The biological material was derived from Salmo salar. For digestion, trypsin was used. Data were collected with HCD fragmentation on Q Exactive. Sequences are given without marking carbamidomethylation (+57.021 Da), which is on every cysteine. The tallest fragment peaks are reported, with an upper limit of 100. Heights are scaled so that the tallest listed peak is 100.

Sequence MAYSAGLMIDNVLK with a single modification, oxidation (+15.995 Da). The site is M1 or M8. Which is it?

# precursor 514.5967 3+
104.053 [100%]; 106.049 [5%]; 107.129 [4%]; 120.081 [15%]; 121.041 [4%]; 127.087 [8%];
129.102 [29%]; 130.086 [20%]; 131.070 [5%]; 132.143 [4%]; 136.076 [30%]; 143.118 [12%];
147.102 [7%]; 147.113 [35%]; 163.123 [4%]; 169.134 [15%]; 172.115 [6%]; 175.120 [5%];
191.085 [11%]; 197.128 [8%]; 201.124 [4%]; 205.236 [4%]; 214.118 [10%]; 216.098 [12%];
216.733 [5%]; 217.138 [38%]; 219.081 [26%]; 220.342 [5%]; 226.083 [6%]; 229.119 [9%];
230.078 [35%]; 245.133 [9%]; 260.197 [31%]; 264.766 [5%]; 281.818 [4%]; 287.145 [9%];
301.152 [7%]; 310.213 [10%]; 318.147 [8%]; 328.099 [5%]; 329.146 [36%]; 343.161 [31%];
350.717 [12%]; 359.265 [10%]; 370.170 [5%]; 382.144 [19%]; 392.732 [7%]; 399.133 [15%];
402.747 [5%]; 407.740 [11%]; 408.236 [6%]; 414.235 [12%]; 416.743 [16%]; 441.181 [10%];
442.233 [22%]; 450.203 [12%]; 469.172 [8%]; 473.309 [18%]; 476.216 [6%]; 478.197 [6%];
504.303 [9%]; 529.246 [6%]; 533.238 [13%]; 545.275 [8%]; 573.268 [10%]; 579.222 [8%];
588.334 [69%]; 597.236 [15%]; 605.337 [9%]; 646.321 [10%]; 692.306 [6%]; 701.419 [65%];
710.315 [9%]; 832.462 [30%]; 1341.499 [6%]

The ion evidence from b2 at 219.081, b3 at 382.144 and y7 at 832.462 matches a modified M1 and not a modification on M8. Assigned site M1: M[Oxidation]AYSAGLMIDNVLK.

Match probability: 0.99
Ion assignments: immonium M 104.053 | y1-H2O 129.102 | y1-NH3 130.086 | immonium Y 136.076 | y1 147.113 | a2 191.085 | internal ID-CO 201.124 | internal NV 214.118 | internal SAG 216.098 | internal LM-CO 217.138 | b2 219.081 | internal ID 229.119 | internal DN 230.078 | internal LM 245.133 | y2 260.197 | b3-CH4SO 318.147 | internal DNV 329.146 | internal IDN 343.161 | y3 359.265 | b3 382.144 | a4 441.181 | internal IDNV 442.233 | b4 469.172 | y4 473.309 | b5-CH4SO 476.216 | b6-CH4SO 533.238 | b6-H2O 579.222 | y5 588.334 | b6 597.236 | b7-CH4SO 646.321 | b7-H2O 692.306 | y6 701.419 | b7 710.315 | y7 832.462